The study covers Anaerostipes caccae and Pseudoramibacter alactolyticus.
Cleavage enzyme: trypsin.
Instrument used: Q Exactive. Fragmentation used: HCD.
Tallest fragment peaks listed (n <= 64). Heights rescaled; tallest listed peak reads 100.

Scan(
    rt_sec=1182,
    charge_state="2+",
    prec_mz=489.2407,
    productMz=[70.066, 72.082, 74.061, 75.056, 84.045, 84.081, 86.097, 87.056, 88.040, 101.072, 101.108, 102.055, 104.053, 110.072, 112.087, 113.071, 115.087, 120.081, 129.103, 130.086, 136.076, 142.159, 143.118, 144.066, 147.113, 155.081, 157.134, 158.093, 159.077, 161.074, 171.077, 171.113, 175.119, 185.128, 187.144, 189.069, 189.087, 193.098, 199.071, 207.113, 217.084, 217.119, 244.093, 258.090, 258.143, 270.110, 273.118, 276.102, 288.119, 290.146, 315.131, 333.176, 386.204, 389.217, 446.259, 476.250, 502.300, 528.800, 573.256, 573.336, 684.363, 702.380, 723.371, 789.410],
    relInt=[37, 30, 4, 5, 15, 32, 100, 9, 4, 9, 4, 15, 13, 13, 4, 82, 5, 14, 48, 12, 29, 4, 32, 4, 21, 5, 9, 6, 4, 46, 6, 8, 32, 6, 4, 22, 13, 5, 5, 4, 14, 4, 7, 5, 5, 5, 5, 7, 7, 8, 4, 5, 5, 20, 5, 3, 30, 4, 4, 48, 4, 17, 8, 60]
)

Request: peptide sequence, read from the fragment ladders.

For precursor m/z 489.2407 and charge 2+: neutral mass 976.467 Da.

y series, C-terminal end first, starting from the mass of water plus a proton (19.018):
y1 175.119: +156.101 = R
y2 290.146: +115.027 = D
y3 389.217: +99.071 = V
y4 502.300: +113.083 = L/I
y5 573.336: +71.036 = A
y6 702.380: +129.044 = E
y7 789.410: +87.030 = S
Mass difference, last y ion to MH+: 188.06 = a mass that would fit G + M, or S + T

From a start of one proton (1.007), the b ions read from the N-terminal end:
b2 189.069: +188.062 = a mass that would fit G + M, or S + T
b3 276.102: +87.033 = S

Sequence with mass gaps: [gap 188.062]SEALVDR. Mass does not tell L from I, so L stands for either.

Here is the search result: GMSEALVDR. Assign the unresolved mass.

The gap of 188.062 is GM, calculated 188.062.
The peptide's calculated mass is 976.465 Da.

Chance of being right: 99%
Matched peaks:
imm(V): 72.082
imm(E-H2O): 84.045
imm(L/I): 86.097
imm(D): 88.040
imm(E): 102.055
imm(M): 104.053
imm(R-NH3): 112.087
AL-CO internal: 157.134
y1-NH3: 158.093
a2: 161.074
y1: 175.119
AL internal: 185.128
b2: 189.069
SE-CO internal: 189.087
SE-H2O internal: 199.071
SE internal: 217.084
b3-H2O: 258.090
SEA-H2O internal: 270.110
y2-NH3: 273.118
b3: 276.102
SEA internal: 288.119
y2: 290.146
y7-H2O^2: 386.204
y3: 389.217
y4: 502.300
y5: 573.336
y6-H2O: 684.363
y6: 702.380
y7: 789.410